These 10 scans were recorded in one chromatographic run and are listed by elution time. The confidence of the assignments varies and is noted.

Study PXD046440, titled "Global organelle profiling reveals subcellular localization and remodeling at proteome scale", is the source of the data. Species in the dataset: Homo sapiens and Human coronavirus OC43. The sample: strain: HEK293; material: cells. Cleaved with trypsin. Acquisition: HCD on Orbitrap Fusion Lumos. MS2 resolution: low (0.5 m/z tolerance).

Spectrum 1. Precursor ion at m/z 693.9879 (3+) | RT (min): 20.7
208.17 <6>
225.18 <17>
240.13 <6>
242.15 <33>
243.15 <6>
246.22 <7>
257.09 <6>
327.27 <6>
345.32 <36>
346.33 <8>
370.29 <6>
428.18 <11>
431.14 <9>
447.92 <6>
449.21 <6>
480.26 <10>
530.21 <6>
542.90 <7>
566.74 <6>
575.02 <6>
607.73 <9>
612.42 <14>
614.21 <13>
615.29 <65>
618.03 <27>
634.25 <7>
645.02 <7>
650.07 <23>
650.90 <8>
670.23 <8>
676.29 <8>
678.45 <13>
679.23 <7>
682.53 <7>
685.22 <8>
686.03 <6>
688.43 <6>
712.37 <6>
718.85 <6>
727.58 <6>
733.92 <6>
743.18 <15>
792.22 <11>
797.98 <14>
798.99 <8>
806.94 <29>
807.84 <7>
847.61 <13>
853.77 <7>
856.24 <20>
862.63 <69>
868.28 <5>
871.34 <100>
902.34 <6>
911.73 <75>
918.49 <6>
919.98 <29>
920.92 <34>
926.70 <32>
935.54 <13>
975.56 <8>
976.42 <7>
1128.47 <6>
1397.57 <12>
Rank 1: LQQQEQREEAQWT[+79.9663]PTK - 95%
Matched intensity: 43% | Bonds covered: 5 of 15 | Organism: Homo sapiens
Peak assignments:
| m/z | ion |
|---|---|
| 225.18 | b2-17 |
| 242.15 | b2 |
| 327.27 | y3-18 |
| 345.32 | y3 |
| 370.29 | b3 |
| 480.26 | b4-18 |
| 678.45 | y11-98^2 |
| 685.22 | b11^2 |
| 712.37 | y5 |
| 743.18 | y12-98^2 |
| 792.22 | y12^2 |
| 806.94 | y13-98^2 |
| 856.24 | y13^2 |
| 868.28 | b14-98^2 |
| 871.34 | y14-98^2 |
| 911.73 | y7 or b7 |
| 918.49 | b15-98^2 |
| 919.98 | y14^2 |

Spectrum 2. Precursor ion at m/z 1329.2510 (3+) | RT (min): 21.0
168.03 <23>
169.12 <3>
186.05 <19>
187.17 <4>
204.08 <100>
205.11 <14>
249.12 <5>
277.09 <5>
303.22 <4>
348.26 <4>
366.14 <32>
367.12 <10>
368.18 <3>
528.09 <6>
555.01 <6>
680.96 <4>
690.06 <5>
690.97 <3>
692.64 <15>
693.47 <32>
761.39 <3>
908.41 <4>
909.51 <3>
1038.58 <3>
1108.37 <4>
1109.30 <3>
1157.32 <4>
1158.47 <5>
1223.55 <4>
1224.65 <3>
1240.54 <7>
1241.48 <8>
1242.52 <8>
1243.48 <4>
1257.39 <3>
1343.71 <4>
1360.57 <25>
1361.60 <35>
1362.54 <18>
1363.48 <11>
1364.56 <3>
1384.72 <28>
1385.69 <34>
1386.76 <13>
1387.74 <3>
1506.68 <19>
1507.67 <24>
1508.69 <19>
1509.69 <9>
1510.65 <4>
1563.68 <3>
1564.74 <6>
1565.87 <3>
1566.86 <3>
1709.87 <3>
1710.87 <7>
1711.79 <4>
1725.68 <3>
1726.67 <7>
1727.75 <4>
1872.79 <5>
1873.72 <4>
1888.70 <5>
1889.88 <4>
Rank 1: GQGEYSGSWSHGFEVVGGYTWPSGNTYQ[+0.9840]GYWAQGKR isolated at M+1 - 20%; or GQGEYSGSWSHGFEVVGGYTWPSGNTYQGYWAQ[+0.9840]GKR isolated at M+1 - 15%; or GQGEYSGSWSHGFEVVGGYTWPSGN[+0.9840]TYQGYWAQGKR isolated at M+1 - 5%
Peak assignments for the first candidate:
| m/z | ion |
|---|---|
| 168.03 | b2-18 |
| 186.05 | b2 |
| 303.22 | y2 |
| 908.41 | y7 |
| 1158.47 | b11-18 |
| 1240.54 | y10-17 |
| 1725.68 | y31^2 |

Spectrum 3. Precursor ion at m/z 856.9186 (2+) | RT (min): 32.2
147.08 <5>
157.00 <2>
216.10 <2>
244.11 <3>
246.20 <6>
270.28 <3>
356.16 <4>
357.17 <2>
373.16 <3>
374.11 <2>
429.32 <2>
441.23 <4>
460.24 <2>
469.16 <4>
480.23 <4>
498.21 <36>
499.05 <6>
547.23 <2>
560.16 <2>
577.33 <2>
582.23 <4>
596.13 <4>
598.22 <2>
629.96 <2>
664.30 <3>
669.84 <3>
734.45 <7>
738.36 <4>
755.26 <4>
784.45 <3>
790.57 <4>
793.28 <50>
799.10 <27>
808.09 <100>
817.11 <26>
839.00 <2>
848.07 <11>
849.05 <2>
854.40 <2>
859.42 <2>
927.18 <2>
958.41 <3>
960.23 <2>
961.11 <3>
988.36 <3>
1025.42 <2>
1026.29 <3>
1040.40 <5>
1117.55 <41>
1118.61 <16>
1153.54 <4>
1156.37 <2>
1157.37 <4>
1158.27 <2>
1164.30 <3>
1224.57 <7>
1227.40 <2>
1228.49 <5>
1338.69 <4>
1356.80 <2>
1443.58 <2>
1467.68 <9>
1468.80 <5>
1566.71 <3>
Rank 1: RGQSS[+79.9663]PPPAPPIC[+57.0215]LR - 65%
Peak assignments:
| m/z | ion |
|---|---|
| 157.00 | y1-18 |
| 270.28 | y2-18 |
| 429.32 | b4 |
| 498.21 | b5-98 |
| 499.05 | b5-98 M+1 |
| 596.13 | b5 |
| 664.30 | b13-98^2 |
| 738.36 | y6-17 |
| 755.26 | y6 |
| 808.09 | parent-98^2 |
| 848.07 | parent-18^2 |
| 859.42 | a8 |
| 958.41 | b9 |
| 1117.55 | y10 |
| 1118.61 | y10 M+1 |

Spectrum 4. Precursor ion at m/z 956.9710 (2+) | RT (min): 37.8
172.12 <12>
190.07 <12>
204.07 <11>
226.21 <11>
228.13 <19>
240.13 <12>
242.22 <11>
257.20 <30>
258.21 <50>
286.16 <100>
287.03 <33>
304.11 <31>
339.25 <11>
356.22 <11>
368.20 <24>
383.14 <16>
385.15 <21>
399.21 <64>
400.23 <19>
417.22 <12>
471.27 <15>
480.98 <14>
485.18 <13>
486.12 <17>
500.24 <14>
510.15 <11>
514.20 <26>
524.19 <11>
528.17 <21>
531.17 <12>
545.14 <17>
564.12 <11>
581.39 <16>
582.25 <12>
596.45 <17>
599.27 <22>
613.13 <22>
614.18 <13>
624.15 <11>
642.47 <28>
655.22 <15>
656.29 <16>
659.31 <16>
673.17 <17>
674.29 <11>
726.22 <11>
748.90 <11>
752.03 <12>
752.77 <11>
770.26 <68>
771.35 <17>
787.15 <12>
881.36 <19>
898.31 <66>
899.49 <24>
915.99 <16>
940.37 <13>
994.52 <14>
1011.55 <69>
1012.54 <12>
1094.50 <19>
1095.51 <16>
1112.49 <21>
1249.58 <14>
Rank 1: [+57.0215]-VEIDQQQLTQQQLNGN - 75%
Peak assignments:
| m/z | ion |
|---|---|
| 172.12 | y2-18 |
| 190.07 | y2 |
| 258.21 | a2 |
| 286.16 | b2 |
| 304.11 | y3 |
| 399.21 | b3 |
| 400.23 | b3 M+1 |
| 417.22 | y4 |
| 486.12 | a4 |
| 514.20 | b4 |
| 528.17 | y5-17 |
| 545.14 | y5 |
| 624.15 | b5-18 |
| 642.47 | b5 |
| 655.22 | y6-18 |
| 656.29 | y6-17 |
| 673.17 | y6 |
| 770.26 | b6 |
| 771.35 | b6 M+1 |
| 881.36 | b7-17 |
| 898.31 | b7 |
| 899.49 | b7 M+1 |
| 994.52 | b8-17 |
| 1011.55 | b8 |
| 1012.54 | b8 M+1 |
| 1094.50 | b9-18 |
| 1112.49 | b9 |

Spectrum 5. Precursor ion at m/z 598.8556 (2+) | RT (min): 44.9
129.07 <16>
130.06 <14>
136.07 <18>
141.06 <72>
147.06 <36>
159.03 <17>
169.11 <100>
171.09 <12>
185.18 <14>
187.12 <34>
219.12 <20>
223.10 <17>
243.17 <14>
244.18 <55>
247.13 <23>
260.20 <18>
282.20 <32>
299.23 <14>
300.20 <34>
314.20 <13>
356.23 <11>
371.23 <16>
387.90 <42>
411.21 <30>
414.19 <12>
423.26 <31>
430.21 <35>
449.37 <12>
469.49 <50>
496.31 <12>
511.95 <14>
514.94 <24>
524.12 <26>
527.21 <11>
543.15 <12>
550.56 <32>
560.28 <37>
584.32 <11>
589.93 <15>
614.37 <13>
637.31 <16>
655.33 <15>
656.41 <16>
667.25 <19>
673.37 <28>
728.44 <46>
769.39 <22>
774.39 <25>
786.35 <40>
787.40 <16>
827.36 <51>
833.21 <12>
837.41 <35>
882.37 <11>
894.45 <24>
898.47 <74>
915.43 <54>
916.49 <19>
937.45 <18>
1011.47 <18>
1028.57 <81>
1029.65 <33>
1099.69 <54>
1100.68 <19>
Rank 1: PALELLHYLK - 99%
Matched intensity: 55% | Bonds covered: 9 of 9 | Organism: Homo sapiens
Peak assignments:
| m/z | ion |
|---|---|
| 129.07 | y1-18 |
| 136.07 | imm(Y) |
| 141.06 | a2 |
| 147.06 | y1 |
| 169.11 | b2 |
| 243.17 | y2-17 |
| 260.20 | y2 |
| 282.20 | b3 |
| 387.90 | b7^2 |
| 411.21 | b4 |
| 423.26 | y3 |
| 496.31 | a5 |
| 514.94 | y8^2 |
| 550.56 | y9^2 |
| 560.28 | y4 |
| 589.93 | parent-18^2 |
| 637.31 | b6 |
| 655.33 | y5-18 |
| 673.37 | y5 |
| 769.39 | y6-17 |
| 774.39 | b7 |
| 786.35 | y6 |
| 787.40 | y6 M+1 |
| 915.43 | y7 |
| 916.49 | y7 M+1 |
| 937.45 | b8 |
| 1028.57 | y8 |
| 1029.65 | y8 M+1 |
| 1099.69 | y9 |
| 1100.68 | y9 M+1 |

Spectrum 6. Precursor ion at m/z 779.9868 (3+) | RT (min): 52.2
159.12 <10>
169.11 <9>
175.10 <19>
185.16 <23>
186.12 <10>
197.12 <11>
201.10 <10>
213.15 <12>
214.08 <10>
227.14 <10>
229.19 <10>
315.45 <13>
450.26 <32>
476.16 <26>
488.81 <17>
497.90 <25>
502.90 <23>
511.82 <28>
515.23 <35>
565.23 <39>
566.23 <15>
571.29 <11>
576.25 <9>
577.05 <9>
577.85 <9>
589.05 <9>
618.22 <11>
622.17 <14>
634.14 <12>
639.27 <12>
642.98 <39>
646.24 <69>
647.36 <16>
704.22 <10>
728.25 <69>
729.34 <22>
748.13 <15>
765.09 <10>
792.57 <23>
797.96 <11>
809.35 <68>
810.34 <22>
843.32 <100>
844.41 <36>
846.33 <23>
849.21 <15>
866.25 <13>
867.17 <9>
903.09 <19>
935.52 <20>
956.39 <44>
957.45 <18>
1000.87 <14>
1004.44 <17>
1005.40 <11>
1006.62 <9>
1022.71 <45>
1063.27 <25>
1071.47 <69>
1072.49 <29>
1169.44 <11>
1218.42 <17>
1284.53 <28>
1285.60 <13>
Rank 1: RSAAEMYGS[+79.9663]SFDLDYDFQR - 55%; or RSAAEMYGSS[+79.9663]FDLDYDFQR - 40%
Organism: Homo sapiens
Peak assignments for the first candidate:
| m/z | ion |
|---|---|
| 175.10 | y1 |
| 450.26 | y3 |
| 511.82 | b10-98^2 |
| 515.23 | b5 |
| 565.23 | y4 |
| 566.23 | y4 M+1 |
| 618.22 | a6 |
| 634.14 | b11^2 |
| 642.98 | b12-98^2 |
| 646.24 | b6 |
| 647.36 | b6 M+1 |
| 728.25 | y5 |
| 729.34 | y5 M+1 |
| 748.13 | b13^2 |
| 797.96 | y13-98^2 |
| 809.35 | b7 |
| 810.34 | b7 M+1 |
| 843.32 | y6 |
| 844.41 | y6 M+1 |
| 866.25 | b8 |
| 867.17 | b8 M+1 |
| 956.39 | y7 |
| 957.45 | y7 M+1 |
| 1071.47 | y8 |
| 1072.49 | y8 M+1 |
| 1169.44 | b11-98 |
| 1218.42 | y9 |
| 1284.53 | b12-98 |
| 1285.60 | b12-98 M+1 |

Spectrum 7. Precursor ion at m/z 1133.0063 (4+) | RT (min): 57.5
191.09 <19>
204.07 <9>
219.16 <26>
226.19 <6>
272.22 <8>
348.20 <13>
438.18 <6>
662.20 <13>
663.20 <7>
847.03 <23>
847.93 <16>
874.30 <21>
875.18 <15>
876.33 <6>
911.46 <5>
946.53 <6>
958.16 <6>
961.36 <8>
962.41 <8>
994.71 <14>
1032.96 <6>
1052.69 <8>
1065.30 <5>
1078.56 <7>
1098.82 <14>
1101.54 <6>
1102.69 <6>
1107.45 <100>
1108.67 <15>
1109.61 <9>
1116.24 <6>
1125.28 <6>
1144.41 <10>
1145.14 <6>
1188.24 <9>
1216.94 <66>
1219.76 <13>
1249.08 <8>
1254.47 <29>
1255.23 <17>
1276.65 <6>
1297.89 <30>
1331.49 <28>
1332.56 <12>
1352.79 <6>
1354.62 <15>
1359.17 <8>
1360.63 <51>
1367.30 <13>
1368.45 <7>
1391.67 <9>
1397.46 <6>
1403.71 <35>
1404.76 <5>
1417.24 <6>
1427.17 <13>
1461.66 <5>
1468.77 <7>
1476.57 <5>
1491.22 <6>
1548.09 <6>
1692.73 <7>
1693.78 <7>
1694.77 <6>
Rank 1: FAESTEISELSH[+57.0215]NFVMVNLEDEEEPKDEDFSPDGGYIPR - 15%; or FAESTEISELSHNFVM[+57.0215]VNLEDEEEPKDEDFSPDGGYIPR - 5%
Peak assignments for the first candidate:
| m/z | ion |
|---|---|
| 191.09 | a2 |
| 219.16 | b2 |
| 272.22 | y2 |
| 348.20 | b3 |
| 662.20 | y6 |
| 663.20 | y6 M+1 |
| 847.03 | y15^2 |
| 874.30 | y8 |
| 911.46 | y16^2 |
| 961.36 | y9 |
| 994.71 | b9 |
| 1107.45 | b10 |
| 1352.79 | y12 |
| 1354.62 | b23^2 |
| 1360.63 | a12 |
| 1461.66 | y38^3 |
| 1692.73 | y15 |
| 1693.78 | y15 M+1 |

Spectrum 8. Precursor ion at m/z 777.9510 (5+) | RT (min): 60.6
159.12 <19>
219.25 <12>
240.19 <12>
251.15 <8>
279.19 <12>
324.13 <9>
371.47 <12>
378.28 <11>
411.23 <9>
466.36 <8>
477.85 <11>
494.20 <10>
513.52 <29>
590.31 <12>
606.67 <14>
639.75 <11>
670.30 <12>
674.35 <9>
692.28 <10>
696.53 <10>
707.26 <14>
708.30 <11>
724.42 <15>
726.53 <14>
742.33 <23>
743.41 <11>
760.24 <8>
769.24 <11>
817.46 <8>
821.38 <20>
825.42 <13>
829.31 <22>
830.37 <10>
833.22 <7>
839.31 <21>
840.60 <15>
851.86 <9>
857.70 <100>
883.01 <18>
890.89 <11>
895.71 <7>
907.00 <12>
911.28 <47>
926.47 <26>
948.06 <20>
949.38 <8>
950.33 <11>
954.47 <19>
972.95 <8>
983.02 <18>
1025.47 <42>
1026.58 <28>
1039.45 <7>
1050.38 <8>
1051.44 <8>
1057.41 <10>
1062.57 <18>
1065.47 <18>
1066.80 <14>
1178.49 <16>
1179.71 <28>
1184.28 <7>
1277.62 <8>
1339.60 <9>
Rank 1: LGHGEPTFMNSTVFHVPDVADM[+15.9949]DC[+57.0215]WPVSPEFGHR isolated at M+1 - 85%
Matched intensity: 32% | Bonds covered: 9 of 33 | Organism: Homo sapiens
Peak assignments:
| m/z | ion |
|---|---|
| 159.12 | imm(W) |
| 494.20 | b5 |
| 674.35 | b7-18 |
| 692.28 | b7 |
| 742.33 | y6 |
| 743.41 | y6 M+1 |
| 760.24 | b14^2 |
| 817.46 | y13^2 |
| 821.38 | b8-18 |
| 829.31 | y7 |
| 830.37 | y7 M+1 |
| 839.31 | b8 |
| 911.28 | y8-17 |
| 926.47 | b17^2 |
| 1025.47 | y9 |
| 1026.58 | y9 M+1 |
| 1184.28 | y20^2 |

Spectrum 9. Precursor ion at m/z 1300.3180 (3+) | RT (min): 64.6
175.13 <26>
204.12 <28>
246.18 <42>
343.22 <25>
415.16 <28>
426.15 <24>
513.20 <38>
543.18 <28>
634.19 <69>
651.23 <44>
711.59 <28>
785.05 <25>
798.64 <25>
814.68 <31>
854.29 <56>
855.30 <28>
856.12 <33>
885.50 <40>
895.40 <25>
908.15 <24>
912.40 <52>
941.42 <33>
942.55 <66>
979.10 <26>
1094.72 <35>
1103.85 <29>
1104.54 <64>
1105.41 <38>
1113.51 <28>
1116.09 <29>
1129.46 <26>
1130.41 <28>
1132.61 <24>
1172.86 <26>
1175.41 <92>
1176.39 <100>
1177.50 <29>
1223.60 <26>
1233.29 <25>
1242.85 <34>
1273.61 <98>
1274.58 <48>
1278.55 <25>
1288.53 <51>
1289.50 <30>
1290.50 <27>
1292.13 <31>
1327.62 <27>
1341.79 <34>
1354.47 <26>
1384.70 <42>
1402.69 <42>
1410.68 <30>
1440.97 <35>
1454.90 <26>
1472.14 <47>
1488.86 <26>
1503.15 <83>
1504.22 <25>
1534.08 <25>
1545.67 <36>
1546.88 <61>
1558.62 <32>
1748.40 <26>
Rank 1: ALTQVLSQANTGGVQSTLLLNNEGSLLAYSGYGDTDAR isolated at M+1 - 40%; or ALTQVLSQAN[+0.9840]TGGVQSTLLLNNEGSLLAYSGYGDTDAR - 25%; or ALTQVLSQANTGGVQSTLLLNN[+0.9840]EGSLLAYSGYGDTDAR - 5%; or ALTQVLSQANTGGVQSTLLLN[+0.9840]NEGSLLAYSGYGDTDAR - 5%
Peak assignments for the first candidate:
| m/z | ion |
|---|---|
| 175.13 | y1 |
| 246.18 | y2 |
| 513.20 | b5 |
| 634.19 | y6 |
| 854.29 | y8 |
| 855.30 | y8 M+1 |
| 895.40 | b9-17 |
| 912.40 | b9 |
| 941.42 | y9 |
| 1104.54 | y10 |
| 1105.41 | y10 M+1 |
| 1175.41 | y11 |
| 1223.60 | b13-18 |
| 1288.53 | y12 |
| 1289.50 | y12 M+1 |
| 1545.67 | y15 |

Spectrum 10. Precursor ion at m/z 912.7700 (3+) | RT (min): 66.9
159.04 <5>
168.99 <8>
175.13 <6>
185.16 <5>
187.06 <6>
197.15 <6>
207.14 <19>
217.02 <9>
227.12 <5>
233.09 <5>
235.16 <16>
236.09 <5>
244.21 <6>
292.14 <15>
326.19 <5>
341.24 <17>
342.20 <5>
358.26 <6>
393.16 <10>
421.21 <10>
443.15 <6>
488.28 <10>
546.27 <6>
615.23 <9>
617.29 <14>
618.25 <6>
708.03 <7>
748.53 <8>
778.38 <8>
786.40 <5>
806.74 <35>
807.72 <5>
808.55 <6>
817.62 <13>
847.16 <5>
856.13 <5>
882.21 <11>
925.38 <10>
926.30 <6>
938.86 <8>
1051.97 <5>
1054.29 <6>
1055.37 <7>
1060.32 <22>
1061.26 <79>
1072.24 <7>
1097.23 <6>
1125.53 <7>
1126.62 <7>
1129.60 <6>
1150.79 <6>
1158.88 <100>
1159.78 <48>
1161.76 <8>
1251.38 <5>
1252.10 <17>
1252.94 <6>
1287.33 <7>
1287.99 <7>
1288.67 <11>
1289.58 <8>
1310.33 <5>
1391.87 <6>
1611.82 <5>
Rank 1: not identified